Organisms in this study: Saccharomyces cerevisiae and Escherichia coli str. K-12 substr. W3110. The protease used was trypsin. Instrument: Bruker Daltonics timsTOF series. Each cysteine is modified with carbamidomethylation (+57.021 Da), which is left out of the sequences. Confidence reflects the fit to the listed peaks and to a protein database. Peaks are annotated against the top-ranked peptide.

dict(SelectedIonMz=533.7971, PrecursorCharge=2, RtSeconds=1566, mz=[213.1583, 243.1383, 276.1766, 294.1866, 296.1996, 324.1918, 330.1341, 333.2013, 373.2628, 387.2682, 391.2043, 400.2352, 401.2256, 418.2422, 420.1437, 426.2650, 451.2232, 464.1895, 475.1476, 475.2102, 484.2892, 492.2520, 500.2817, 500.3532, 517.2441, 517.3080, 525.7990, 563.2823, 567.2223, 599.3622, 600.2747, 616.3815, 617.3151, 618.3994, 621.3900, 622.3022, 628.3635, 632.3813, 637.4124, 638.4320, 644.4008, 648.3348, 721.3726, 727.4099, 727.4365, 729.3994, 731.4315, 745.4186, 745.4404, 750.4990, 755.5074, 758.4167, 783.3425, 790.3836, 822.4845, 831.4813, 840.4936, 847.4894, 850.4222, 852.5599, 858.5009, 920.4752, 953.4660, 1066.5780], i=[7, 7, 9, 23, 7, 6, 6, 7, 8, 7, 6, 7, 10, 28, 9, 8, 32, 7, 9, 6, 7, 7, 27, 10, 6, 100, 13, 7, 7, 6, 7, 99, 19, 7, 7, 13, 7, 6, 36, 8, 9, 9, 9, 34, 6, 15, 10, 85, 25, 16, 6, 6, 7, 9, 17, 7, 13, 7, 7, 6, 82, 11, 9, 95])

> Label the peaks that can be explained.
294.19 a3; 400.24 y3-H2O; 418.24 y3; 451.22 b4; 484.29 internal EVVR; 500.28 y4-NH3; 517.31 y4; 599.36 y5-NH3; 616.38 y5; 727.41 y6-H2O; 745.42 y6; 840.49 y7-H2O; 858.50 y7; 920.48 b8

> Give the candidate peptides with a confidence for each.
{"[Gln->pyro-Glu]-QPLEVVRDK": "near certain, 99%"}